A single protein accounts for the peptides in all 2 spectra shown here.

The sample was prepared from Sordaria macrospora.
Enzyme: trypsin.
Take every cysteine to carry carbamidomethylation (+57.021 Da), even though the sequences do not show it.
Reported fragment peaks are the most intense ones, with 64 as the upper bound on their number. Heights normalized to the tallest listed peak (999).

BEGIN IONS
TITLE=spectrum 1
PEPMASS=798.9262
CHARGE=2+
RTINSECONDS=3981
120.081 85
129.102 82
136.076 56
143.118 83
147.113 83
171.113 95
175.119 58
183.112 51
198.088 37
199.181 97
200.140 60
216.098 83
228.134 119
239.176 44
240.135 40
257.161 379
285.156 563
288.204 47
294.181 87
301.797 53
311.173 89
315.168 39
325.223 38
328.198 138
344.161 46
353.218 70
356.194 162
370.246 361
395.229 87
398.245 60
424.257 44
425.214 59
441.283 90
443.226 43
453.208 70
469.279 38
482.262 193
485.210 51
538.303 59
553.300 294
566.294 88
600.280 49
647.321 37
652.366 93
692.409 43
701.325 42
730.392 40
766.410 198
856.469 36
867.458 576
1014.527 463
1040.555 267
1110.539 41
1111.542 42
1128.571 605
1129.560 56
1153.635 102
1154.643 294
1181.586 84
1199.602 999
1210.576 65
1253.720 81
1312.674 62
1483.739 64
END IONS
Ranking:
1) IGGGIANFTNVASTFK: 0.99
What each peak is: 147.113 is y1, 294.181 is y2, 395.229 is y3, 482.262 is y4, 553.300 is y5, 652.366 is y6, 766.410 is y7, 867.458 is y8, 1014.527 is y9, 1128.571 is y10, 1199.602 is y11, 171.113 is b2, 228.134 is b3, 285.156 is b4, 398.245 is b5, 469.279 is b6, 730.392 is b8, 129.102 is y1-H2O, 1111.542 is y10-NH3, 1181.586 is y11-H2O, 566.294 is b7-NH3, 143.118 is a2, 200.140 is a3, 257.161 is a4, 370.246 is a5, 441.283 is a6, 198.088 is internal TN-H2O, 216.098 is internal TN, 315.168 is internal TNV, 356.194 is internal GIAN, 120.081 is imm(F)

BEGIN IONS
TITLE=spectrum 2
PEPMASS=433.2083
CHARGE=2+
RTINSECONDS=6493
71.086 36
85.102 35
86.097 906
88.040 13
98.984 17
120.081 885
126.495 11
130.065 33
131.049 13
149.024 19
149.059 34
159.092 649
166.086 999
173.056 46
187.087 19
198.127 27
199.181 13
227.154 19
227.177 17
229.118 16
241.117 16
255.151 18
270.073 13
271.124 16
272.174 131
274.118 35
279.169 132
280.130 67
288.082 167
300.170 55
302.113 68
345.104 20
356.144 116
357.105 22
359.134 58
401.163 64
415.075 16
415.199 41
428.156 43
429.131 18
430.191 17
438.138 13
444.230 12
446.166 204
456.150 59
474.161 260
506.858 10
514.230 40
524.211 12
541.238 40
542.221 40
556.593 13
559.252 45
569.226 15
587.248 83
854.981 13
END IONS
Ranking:
1) DGDWILF: 0.95
What each peak is: 166.086 is y1, 279.169 is y2, 173.056 is b2, 288.082 is b3, 474.161 is b4, 587.248 is b5, 270.073 is b3-H2O, 456.150 is b4-H2O, 88.040 is a1, 446.166 is a4, 559.252 is a5, 199.181 is internal IL-CO, 227.177 is internal IL, 272.174 is internal WI-CO, 274.118 is internal DW-CO, 300.170 is internal WI, 302.113 is internal DW, 359.134 is internal GDW, 415.199 is internal DWI, 86.097 is imm(L/I), 120.081 is imm(F), 159.092 is imm(W)

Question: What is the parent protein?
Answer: ATP citrate synthase (acl2, A0A8S8ZNP2).

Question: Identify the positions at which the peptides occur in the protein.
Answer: DGDWILF (147-153), IGGGIANFTNVASTFK (393-408).

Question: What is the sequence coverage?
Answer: They cover 23 of 487 residues (5%).